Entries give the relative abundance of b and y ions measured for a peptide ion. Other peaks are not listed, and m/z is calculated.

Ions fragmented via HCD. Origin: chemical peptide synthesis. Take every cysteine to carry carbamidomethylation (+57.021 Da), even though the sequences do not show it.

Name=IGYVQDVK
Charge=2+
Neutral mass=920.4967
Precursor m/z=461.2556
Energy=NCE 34
MZ,Int.,Ion
808.420,1000,y7
751.398,230,y6
588.335,350,y5
489.267,280,y4
361.208,260,y3
334.176,90,b3
246.181,390,y2
171.113,190,b2
147.113,280,y1

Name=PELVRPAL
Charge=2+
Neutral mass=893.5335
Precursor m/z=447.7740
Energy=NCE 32
MZ,Int.,Ion
797.488,1000,y7
763.446,10,b7
668.445,900,y6
595.356,30,b5
555.361,320,y5
456.293,100,y4
382.227,20,b7++
340.187,70,b3
300.192,100,y3
298.182,20,b5++
227.103,360,b2
132.102,70,y1

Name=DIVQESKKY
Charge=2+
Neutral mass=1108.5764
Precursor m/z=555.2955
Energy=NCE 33
MZ,Int.,Ion
928.510,50,b8
881.473,640,y7
800.415,30,b7
782.404,460,y6
672.320,10,b6
654.346,380,y5
585.288,60,b5
525.303,220,y4
497.782,80,y8++
464.759,20,b8++
456.245,30,b4
441.240,480,y7++
438.271,90,y3
391.706,90,y6++
328.187,150,b3
310.176,300,y2
229.118,1000,b2
182.081,230,y1

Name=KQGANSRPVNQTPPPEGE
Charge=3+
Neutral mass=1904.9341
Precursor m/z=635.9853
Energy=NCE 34
MZ,Int.,Ion
1281.666,100,b12
1180.618,20,b11
1052.560,40,b10
938.517,20,b9
879.948,30,b17++
851.437,140,b16++
839.448,10,b8
786.916,40,b15++
742.395,50,b7
738.389,200,b14++
689.863,240,b13++
641.337,1000,b12++
625.283,570,y6
590.813,440,b11++
528.230,590,y5
526.783,230,b10++
469.762,100,b9++
431.177,450,y4
385.219,10,b4
371.701,50,b7++
334.124,40,y3
257.161,40,b2
205.082,900,y2
148.060,540,y1

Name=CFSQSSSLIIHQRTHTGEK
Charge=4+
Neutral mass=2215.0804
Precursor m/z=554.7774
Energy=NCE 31
MZ,Int.,Ion
847.453,816,y15++
828.432,39,y7
803.937,408,y14++
760.421,658,y13++
716.905,447,y12++
660.363,1000,y11++
637.001,39,y17+++
610.229,39,b5
603.821,1000,y10++
565.304,145,y15+++
549.275,158,b14+++
547.279,776,y9++
523.197,39,b4
507.283,53,y13+++
478.749,145,y8++
478.272,132,y12+++
440.577,105,y11+++
434.225,158,y4
402.883,92,y10+++
395.138,184,b3
365.188,53,y9+++
333.177,105,y3
308.106,368,b2
147.113,237,y1

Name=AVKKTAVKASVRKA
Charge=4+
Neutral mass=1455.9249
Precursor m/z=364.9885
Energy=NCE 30
MZ,Int.,Ion
1030.637,70,y10
929.589,60,y9
759.484,30,y7
643.917,170,y12++
631.389,700,y6
599.388,110,b6
579.870,1000,y11++
560.352,90,y5
542.348,110,b11++
528.350,80,b5
515.822,570,y10++
465.298,160,y9++
462.637,540,y13+++
456.633,100,b13+++
429.614,780,y12+++
427.303,60,b4
413.779,40,b8++
386.915,110,y11+++
380.245,80,y7++
374.251,20,y3
316.198,170,y6++
310.535,20,y9+++
299.208,30,b3
280.679,30,y5++
218.150,20,y2
214.155,10,b4++
171.113,180,b2

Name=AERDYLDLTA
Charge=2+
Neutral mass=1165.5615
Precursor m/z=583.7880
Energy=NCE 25
MZ,Int.,Ion
1077.521,30,b9
976.473,1000,b8
966.489,20,y8
863.389,630,b7
748.362,160,b6
635.278,30,b5
548.269,20,y9++
539.264,460,b9++
488.740,150,b8++
432.198,160,b7++
419.214,10,y4
304.187,50,y3
201.087,70,b2
191.103,620,y2